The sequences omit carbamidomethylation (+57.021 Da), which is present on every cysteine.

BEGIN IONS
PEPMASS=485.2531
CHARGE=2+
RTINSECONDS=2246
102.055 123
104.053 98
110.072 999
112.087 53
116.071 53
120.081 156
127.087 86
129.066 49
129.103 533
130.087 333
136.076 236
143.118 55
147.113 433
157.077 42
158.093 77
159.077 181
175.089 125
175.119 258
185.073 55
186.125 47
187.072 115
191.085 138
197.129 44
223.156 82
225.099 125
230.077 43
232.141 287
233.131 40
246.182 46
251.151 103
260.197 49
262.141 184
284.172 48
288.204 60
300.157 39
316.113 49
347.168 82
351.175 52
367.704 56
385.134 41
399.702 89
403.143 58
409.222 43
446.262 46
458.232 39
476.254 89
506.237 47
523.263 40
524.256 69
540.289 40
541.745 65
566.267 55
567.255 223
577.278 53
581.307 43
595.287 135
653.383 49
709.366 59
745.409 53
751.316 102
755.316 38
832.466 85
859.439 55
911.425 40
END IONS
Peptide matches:
#1 HSAIDAIDK (99%)
Calculated mass: 968.4927 Da
Assigned peaks:
ion	m/z
imm(H)	110.072
y(1)-H2O	129.103
y(1)-NH3	130.087
y(1)	147.113
b(2)	225.099
y(2)	262.141
int. AID	300.157
b(4)	409.222
y(4)	446.262
precursor-H2O^2	476.254
b(5)-H2O	506.237
b(5)	524.256
b(6)-H2O	577.278
b(6)	595.287
y(7)	745.409

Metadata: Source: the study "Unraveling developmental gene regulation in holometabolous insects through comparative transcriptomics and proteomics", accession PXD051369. The sample material stems from Bombyx mori. Sample conditions: material: whole animal; time: pupa, day 3 post-pupation; stage: pupa. The enzyme used for digestion was trypsin. Setup: Orbitrap Exploris 480, HCD.